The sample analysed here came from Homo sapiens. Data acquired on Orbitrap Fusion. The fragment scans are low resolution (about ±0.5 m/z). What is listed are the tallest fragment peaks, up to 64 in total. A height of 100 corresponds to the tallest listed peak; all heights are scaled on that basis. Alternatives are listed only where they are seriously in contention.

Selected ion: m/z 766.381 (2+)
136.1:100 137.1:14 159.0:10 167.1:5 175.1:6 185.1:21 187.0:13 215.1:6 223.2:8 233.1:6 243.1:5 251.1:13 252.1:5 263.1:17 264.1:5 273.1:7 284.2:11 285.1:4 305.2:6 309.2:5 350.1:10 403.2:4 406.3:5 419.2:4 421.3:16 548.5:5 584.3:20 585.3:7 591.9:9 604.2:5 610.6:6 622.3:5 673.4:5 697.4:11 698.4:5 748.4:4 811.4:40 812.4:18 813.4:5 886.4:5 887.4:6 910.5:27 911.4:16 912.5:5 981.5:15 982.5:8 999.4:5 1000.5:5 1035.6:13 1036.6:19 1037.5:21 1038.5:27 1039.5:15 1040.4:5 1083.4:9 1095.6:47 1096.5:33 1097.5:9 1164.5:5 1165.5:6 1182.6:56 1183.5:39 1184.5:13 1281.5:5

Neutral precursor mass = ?
1530.747 Da, where the mass equals 2 times (m/z − 1.00728).

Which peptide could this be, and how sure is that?
- DAYSGGAVNLYHVR[Label:13C(6)15N(4)], 99%

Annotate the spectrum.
[(136.1, "immonium Y"), (1182.6, "y11"), (1095.6, "y10"), (811.4, "y6"), (1183.5, "y11 isotope"), (1096.5, "y10 isotope"), (1038.5, "y9"), (910.5, "y7"), (185.1, "y1"), (584.3, "y4"), (812.4, "y6 isotope"), (421.3, "y3"), (911.4, "y7 isotope"), (981.5, "y8"), (1039.5, "y9 isotope"), (187.0, "b2"), (697.4, "y5"), (284.2, "y2"), (159.0, "a2"), (350.1, "b3"), (591.9, "y11^2+"), (982.5, "y8 isotope"), (585.3, "y4 isotope"), (1165.5, "y11-NH3"), (1164.5, "y11-H2O"), (622.3, "b7"), (548.5, "y10^2+"), (167.1, "y1-H2O"), (604.2, "b7-H2O"), (698.4, "y5 isotope"), (673.4, "y12^2+"), (403.2, "y3-H2O"), (419.2, "b4-H2O")]

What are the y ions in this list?
y1, y2, y3, y4, y5, y6, y7, y8, y9, y10, y11 and y12.

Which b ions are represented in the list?
b2, b3 and b7.